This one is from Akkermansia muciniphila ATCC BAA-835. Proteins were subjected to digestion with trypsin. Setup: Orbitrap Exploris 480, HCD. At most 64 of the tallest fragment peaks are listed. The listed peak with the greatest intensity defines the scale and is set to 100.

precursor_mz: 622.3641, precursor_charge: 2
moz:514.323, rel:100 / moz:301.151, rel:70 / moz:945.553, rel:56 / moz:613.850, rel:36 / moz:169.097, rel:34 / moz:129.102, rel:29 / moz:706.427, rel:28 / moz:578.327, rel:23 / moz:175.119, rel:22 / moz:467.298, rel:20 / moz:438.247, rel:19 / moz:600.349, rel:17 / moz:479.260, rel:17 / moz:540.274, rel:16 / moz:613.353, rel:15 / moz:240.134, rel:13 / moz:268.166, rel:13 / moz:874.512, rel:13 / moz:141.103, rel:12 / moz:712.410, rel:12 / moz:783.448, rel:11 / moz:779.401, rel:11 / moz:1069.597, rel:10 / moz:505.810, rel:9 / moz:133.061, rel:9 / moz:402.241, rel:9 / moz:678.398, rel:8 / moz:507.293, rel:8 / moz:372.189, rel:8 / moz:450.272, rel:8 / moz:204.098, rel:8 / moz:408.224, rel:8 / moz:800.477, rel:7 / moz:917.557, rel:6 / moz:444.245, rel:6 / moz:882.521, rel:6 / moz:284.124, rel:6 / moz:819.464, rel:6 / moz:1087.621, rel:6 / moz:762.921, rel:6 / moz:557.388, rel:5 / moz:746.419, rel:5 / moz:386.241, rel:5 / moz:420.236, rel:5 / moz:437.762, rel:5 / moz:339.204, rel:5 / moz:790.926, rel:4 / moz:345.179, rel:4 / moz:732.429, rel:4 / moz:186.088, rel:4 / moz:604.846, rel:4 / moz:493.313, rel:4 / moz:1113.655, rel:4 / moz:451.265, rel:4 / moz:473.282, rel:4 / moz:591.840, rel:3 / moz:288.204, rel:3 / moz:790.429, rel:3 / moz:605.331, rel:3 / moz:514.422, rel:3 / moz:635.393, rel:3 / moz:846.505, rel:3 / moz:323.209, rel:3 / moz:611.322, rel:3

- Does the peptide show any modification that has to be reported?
  None.

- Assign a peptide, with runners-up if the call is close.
  TDKVNELLRR (0.99)

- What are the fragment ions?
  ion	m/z
y1+	175.119
y4+	557.388
y6+	800.477
y7++	450.272
y8++	514.323
b3+	345.179
b4+	444.245
b9+	1069.597
y6-NH3+	783.448
y7-NH3+	882.521
y8-NH3++	505.810
b5-H2O+	540.274
precursor-H2O++	613.353
precursor-NH3++	613.850
Likely interfering peptide: KAPAVPAAPAAPAN, 2+, precursor 623.35. Ions: y1+ 133.061, y2+ 204.098, y3+ 301.151, y4+ 372.189, b5+ 467.298, b8+ 706.427, y9+ 779.401, b10+ 874.512, b11+ 945.553